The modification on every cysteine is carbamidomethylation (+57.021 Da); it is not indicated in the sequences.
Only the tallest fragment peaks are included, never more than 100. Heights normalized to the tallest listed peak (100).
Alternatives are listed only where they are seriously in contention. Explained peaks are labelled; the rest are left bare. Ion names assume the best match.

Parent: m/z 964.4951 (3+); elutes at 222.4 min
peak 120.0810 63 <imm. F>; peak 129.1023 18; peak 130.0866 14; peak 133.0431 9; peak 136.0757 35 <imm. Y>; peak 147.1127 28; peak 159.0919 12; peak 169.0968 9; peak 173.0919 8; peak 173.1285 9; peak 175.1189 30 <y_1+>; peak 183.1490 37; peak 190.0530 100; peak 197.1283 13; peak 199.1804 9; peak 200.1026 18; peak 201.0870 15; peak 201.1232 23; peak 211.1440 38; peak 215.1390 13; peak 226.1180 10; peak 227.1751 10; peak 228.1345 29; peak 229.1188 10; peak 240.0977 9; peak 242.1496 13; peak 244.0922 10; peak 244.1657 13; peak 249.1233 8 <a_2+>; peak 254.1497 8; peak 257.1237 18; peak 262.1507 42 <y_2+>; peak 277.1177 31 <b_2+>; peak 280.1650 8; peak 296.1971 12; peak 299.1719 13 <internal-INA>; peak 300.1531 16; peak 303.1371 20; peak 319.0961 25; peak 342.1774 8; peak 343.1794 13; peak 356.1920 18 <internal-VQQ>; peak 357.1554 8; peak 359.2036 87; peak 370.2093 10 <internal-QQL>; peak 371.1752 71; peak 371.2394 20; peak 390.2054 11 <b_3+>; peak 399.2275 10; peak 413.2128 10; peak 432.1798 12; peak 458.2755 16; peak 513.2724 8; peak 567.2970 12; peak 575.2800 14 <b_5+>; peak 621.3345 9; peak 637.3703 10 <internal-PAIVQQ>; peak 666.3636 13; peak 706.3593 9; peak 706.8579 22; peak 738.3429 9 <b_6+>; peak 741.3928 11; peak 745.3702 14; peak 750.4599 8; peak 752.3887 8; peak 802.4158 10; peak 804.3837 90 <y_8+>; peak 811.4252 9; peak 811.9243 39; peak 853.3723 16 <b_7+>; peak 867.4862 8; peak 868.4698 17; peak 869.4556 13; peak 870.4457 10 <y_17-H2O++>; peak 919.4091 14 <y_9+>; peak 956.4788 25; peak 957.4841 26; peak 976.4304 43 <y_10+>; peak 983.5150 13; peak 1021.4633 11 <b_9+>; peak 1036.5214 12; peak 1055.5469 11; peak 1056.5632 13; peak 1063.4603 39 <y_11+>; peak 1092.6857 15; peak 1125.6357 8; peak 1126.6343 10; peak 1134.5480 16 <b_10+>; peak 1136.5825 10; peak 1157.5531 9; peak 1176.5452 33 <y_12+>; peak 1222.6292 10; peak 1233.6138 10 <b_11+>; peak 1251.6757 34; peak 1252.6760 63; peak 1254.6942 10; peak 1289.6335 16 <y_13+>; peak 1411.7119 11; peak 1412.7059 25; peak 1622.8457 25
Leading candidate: FEINAYDPAIVQQLILSGDPSSGVDSR, 90%
Calculated mass: 2890.4349 Da | Mass error: +9.9 ppm | Cleavages seen: 16 of 26 | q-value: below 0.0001 | Protein match: Dual E2 ubiquitin-conjugating enzyme/E3 ubiquitin-protein ligase BIRC6 (BIRC6, Q9NR09) | Position in protein: 424-450 | Species: Homo sapiens | Observed mass: 2890.463 Da

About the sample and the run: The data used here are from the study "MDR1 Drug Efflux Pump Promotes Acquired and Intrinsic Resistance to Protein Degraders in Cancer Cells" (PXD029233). Sampled organism(s): Homo sapiens. The sample: strain: SUM159; material: cancer cells; resistance: MZ1-resistant; extract: total proteome. The digesting enzyme was trypsin. Fragmentation was carried out by HCD.